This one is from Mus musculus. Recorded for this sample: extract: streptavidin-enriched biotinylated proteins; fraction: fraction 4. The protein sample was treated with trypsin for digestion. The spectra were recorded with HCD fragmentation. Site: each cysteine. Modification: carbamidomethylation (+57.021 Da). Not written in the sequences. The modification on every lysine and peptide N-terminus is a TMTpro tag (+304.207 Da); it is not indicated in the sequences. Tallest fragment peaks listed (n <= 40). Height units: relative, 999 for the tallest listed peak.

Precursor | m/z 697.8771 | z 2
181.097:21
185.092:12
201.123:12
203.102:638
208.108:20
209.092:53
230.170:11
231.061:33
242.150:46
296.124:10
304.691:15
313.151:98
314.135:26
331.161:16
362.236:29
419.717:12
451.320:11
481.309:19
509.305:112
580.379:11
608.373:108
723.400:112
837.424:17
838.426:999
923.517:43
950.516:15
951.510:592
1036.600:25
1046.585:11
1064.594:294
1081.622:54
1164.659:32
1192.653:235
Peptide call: GFVDDIIQPS, confident
PTMs: only the fixed ones
Molecular formula: C57[13C]7H100N12[15N]2O20
Theoretical neutral mass: 1393.7414 Da
Precursor mass error: -1.2 ppm
Intensity explained: 93%
Bonds covered: 8 of 9
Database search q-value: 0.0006
Protein match: Propionyl-CoA carboxylase beta chain, mitochondrial (Pccb, Q99MN9)
Measured neutral mass: 1393.740 Da
Cleavage: one end was not made by the enzyme
Order taken from the database: P9-S10
Fragment annotation: 203.102 (y2), 331.161 (y3), 362.236 (b1), 509.305 (b2), 608.373 (b3), 723.400 (b4), 838.426 (b5), 951.510 (b6), 1064.594 (b7), 1192.653 (b8), 185.092 (y2-H2O), 313.151 (y3-H2O), 314.135 (y3-NH3), 1046.585 (b7-H2O), 481.309 (a2), 580.379 (a3), 923.517 (a6), 1036.600 (a7), 1164.659 (a8), 231.061 (DD internal), 242.150 (IQ internal)